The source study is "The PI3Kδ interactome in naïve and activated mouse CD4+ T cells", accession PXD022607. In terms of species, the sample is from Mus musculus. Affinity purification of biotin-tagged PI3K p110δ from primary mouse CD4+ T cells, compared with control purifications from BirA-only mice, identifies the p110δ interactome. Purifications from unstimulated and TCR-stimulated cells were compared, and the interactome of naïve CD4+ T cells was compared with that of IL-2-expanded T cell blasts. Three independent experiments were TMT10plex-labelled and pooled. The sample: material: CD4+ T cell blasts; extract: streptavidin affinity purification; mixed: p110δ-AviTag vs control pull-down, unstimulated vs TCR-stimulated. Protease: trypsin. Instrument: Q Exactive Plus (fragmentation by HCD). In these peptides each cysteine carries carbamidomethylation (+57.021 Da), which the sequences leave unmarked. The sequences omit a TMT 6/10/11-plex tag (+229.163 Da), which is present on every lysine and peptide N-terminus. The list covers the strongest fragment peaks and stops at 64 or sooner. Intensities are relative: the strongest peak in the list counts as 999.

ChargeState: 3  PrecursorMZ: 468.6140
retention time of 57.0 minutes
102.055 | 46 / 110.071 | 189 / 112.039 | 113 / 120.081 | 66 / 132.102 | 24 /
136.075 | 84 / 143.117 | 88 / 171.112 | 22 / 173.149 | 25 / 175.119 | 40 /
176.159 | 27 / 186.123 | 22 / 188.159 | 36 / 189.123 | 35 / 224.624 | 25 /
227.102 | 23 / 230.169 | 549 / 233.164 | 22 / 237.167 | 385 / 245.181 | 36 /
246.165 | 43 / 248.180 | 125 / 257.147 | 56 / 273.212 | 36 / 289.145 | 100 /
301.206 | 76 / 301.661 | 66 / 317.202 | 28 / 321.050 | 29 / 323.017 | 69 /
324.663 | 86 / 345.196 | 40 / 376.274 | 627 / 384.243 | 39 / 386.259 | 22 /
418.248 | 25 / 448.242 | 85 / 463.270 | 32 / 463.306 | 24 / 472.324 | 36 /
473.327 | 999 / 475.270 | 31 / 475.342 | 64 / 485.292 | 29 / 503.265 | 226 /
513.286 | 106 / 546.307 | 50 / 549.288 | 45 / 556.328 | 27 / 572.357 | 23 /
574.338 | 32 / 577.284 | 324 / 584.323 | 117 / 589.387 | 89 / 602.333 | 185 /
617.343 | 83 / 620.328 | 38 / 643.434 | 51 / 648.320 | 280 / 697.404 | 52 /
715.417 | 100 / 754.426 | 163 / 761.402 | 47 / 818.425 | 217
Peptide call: AM(ox)EAIGLPK
Confidence: 99%
Alternative assignments: none in contention
Modifications: oxidation on M2
Formula: C57[13C]8H112N12[15N]2O17S
Calculated monoisotopic mass: 1402.8260 Da
Error: -4.1 ppm
Bonds covered: 8 of 8
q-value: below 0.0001
Precursor neutral mass: 1402.820 Da
Order not shown by the fragments: none
Fragment assignments:
  102.055 immonium E
  143.117 IG-28 internal
  171.112 IG internal
  230.169 tag ion
  237.167 y2^2+
  273.212 a1
  301.206 b1
  376.274 y1
  384.243 b2-64
  448.242 b2
  473.327 y2
  513.286 b3-64
  549.288 a3
  577.284 b3
  584.323 b4-64
  620.328 a4
  643.434 y4
  648.320 b4
  697.404 b5-64
  754.426 b6-64
  761.402 b5
  818.425 b6